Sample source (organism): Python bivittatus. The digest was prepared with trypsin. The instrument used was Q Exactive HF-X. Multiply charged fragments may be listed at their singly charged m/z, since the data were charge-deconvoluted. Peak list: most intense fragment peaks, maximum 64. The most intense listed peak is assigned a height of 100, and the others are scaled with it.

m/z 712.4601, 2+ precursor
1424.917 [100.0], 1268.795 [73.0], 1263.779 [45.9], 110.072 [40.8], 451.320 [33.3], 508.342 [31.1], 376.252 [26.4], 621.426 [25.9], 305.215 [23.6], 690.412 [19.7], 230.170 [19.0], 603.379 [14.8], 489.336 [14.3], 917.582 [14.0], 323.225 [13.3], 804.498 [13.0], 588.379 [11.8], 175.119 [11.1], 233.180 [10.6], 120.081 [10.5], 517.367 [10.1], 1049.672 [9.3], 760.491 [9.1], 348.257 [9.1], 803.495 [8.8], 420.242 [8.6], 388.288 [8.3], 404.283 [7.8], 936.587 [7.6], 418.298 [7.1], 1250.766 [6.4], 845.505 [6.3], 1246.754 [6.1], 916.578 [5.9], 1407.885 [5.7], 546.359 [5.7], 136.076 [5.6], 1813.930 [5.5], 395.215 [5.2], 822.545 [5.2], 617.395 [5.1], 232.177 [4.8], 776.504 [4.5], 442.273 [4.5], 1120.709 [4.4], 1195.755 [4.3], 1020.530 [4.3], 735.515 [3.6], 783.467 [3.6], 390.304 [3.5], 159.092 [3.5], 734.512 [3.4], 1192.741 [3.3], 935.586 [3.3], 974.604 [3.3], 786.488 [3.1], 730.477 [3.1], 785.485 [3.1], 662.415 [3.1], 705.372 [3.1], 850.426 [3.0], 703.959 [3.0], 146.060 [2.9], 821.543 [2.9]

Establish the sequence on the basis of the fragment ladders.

At charge 2+, a precursor m/z of 712.4601 gives a neutral mass of 1422.906 Da.

y series, C-terminal residue first, counted from water plus a proton (19.018):
y1 451.320: +432.302 = K(+304.21)
y2 508.342: +57.022 = G
y3 621.426: +113.084 = L/I
y4 734.512: +113.086 = L/I
y5 821.543: +87.031 = S
y6 935.586: +114.043 = N
From the final y ion to the whole peptide (MH+): 488.33 = perhaps A + L/I, after taking off the terminal +304.21 (order unknown)

The b ions, taken from the N-terminus, build up from a proton (1.007):
b1 376.252: +375.245 = A with the terminal +304.21
b2 489.336: +113.084 = L/I
b3 603.379: +114.043 = N
b4 690.412: +87.033 = S
b5 803.495: +113.083 = L/I
b6 916.578: +113.083 = L/I
Whole peptide (MH+, less water) minus the last b ion: 489.32 = perhaps G + K(+304.21) (order unknown)

matched_peptide = [TMTpro]-ALNSILGK[TMTpro]; calculated_mass = 1422.906 Da. The masses do not tell L from I, so that choice is not read from the ladders.

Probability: 99%
Marked peaks: 305.215 = intact tag | 348.257 = a1 | 376.252 = b1 | 451.320 = y1 | 489.336 = b2 | 508.342 = y2 | 603.379 = b3 | 621.426 = y3 | 662.415 = a4 | 690.412 = b4 | 734.512 = y4 | 785.485 = b5-H2O | 786.488 = b5-H2O isotope | 803.495 = b5 | 821.543 = y5 | 916.578 = b6 | 917.582 = y6-H2O | 935.586 = y6